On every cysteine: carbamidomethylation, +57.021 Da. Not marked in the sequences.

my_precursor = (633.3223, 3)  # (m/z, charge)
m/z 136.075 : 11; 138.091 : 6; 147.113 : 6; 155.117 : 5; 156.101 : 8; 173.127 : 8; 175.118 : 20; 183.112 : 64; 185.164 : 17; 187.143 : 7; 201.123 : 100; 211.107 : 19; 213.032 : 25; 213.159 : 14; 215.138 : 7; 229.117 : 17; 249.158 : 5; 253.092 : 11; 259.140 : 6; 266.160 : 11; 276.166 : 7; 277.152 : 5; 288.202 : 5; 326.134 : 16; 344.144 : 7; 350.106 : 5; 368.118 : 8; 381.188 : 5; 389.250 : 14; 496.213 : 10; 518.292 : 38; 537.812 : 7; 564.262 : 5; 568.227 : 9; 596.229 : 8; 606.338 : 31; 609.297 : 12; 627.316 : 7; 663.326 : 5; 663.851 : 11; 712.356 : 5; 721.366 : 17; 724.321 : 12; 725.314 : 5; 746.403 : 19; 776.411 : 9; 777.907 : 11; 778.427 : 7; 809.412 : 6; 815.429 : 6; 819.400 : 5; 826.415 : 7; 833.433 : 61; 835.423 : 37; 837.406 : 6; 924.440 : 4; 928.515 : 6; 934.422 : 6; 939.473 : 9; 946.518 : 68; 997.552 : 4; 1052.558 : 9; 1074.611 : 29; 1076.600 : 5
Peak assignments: 175.12 y1, 276.17 y2, 389.25 y3, 518.29 y4, 746.40 y6, 833.43 y7, 946.52 y8, 1074.61 y9, 537.81 y9^2, 606.34 y10^2, 663.85 y11^2, 721.37 y12^2, 777.91 y13^2, 835.42 y14^2, 229.12 b2, 344.14 b3, 259.14 y2-NH3, 815.43 y7-H2O, 928.52 y8-H2O, 712.36 y12-H2O^2, 826.42 y14-H2O^2, 211.11 b2-H2O, 326.13 b3-H2O, 934.42 b8-H2O, 201.12 a2, 627.32 p-H2O^3, 187.14 internal LT-CO, 215.14 internal LT, 253.09 internal DH, 266.16 internal HK, 368.12 internal DDH, 381.19 internal DHK, 496.21 internal DDHK
Peptide call: EVDLDDHKLSLDELTR
P(correct): 99%
Bonds covered: 13 of 15
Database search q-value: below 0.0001
Protein's organism: Danio rerio
Order not shown by the fragments: E1-V2, L11-D12

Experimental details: The sample analysed here came from Danio rerio. Sample details: material: whole brain homogenate. Protease for the digest: trypsin. Analysis was carried out on Q Exactive.